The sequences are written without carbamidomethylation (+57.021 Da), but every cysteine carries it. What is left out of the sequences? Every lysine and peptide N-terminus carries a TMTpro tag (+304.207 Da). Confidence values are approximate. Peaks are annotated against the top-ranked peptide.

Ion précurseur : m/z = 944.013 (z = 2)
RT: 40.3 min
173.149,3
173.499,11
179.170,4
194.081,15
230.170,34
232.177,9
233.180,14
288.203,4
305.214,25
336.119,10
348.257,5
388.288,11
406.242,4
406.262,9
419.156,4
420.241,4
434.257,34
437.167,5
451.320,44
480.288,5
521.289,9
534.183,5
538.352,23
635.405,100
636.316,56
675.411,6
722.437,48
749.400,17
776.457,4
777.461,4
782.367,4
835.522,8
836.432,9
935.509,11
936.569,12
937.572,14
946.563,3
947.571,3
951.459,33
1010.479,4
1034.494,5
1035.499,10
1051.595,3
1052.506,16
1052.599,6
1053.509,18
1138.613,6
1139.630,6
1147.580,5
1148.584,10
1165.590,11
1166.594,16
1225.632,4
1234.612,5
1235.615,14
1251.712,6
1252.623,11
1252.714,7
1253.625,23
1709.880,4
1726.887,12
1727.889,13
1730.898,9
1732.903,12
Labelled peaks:
ion	m/z
whole tag	305.214
a1	406.262
b1	434.257
y1	451.320
b2	521.289
y2	538.352
y3	635.405
b3	636.316
y4	722.437
b4	749.400
y5	835.522
b5	836.432
prec-17^2	935.509
y6	936.569
y6 13C	937.572
b6	951.459
b7-18	1034.494
y7	1051.595
b7	1052.506
b7 13C	1053.509
b8-18	1147.580
b8	1165.590
b8 13C	1166.594
b9-18	1234.612
y9	1251.712
b9	1252.623
y9 13C	1252.714
Candidate peptides: {"ESDLSDTLSPSK": "99%"}
Modifications: only the fixed ones
Calculated monoisotopic mass: 1886.0130 Da
Backbone bonds with an ion: 11 of 11
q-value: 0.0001
Organism: Rattus norvegicus
Measured neutral mass: 1886.011 Da

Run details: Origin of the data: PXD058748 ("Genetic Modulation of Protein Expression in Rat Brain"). The sample under study is from Rattus norvegicus. Conditions of this sample: material: whole brain. Proteins were cut into peptides with trypsin. Instrument used: Orbitrap Fusion. Fragmentation used: HCD.